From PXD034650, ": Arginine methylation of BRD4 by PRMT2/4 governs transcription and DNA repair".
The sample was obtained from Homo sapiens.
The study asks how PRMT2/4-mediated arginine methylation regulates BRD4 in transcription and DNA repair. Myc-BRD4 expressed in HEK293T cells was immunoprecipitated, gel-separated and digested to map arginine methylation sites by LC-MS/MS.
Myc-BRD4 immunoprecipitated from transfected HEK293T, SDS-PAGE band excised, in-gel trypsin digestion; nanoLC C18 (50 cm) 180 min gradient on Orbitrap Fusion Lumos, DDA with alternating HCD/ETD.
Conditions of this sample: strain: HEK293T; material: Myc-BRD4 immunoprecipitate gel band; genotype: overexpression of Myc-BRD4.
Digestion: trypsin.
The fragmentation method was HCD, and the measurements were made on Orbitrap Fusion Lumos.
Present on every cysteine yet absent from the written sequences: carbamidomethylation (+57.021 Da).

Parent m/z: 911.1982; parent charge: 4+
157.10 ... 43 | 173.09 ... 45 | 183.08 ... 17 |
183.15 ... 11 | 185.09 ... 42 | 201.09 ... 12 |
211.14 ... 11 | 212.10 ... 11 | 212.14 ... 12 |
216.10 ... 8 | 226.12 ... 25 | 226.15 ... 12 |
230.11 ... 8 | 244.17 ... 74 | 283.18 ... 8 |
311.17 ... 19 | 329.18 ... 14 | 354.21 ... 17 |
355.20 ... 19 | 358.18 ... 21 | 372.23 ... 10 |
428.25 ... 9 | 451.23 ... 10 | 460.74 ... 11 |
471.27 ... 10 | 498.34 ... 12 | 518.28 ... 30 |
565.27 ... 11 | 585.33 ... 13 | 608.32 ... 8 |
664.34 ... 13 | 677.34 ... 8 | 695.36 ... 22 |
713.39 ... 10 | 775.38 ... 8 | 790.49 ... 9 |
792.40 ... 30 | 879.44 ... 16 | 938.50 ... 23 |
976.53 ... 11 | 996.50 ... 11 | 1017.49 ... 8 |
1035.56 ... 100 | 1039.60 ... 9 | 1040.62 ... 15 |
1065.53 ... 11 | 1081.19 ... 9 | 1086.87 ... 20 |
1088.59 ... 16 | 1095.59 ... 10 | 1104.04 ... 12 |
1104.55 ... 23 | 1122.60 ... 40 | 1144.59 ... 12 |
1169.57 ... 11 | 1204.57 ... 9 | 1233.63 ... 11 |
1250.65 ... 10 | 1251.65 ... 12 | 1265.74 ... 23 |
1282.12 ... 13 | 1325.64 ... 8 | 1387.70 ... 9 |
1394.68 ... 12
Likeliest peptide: EAPSPLM(ox)IHSPQMSQFQS(fo)LTHQSPPQQNVQPK
Estimated confidence: very weak
Other contenders: EAPSPLM(ox)IHSPQMSQFQSLT(fo)HQSPPQQNVQPK, very weak
These differ only in where the modification sits.
Precursor neutral mass: 3640.764 Da
Assigned peaks (first sequence): int PS-CO at 157.10, a2 at 173.09, b2-H2O at 183.08, int PL-CO at 183.15, int PS at 185.09, b2 at 201.09, int PL at 211.14, int SQ at 216.10, int PQ at 226.12, y2-H2O at 226.15, y2 at 244.17, y3-H2O at 354.21, y3-NH3 at 355.20, int PLM(ox) at 358.18, y3 at 372.23, int PPQQ at 451.23, y9++ at 518.28, int PPQQN at 565.27, y5 at 585.33, int PLM(ox)IH at 608.32, int PPQQNV at 664.34, int PLM(ox)IHS at 695.36, y6 at 713.39, y8 at 938.50, y17++ at 996.50, y9 at 1035.56, y19++ at 1104.04, y19++ M+1 at 1104.55, y10 at 1122.60, y20++ at 1169.57, y11-NH3 at 1233.63, y11 at 1250.65, y11 M+1 at 1251.65, y22++ at 1282.12, y23++ at 1325.64, y12 at 1387.70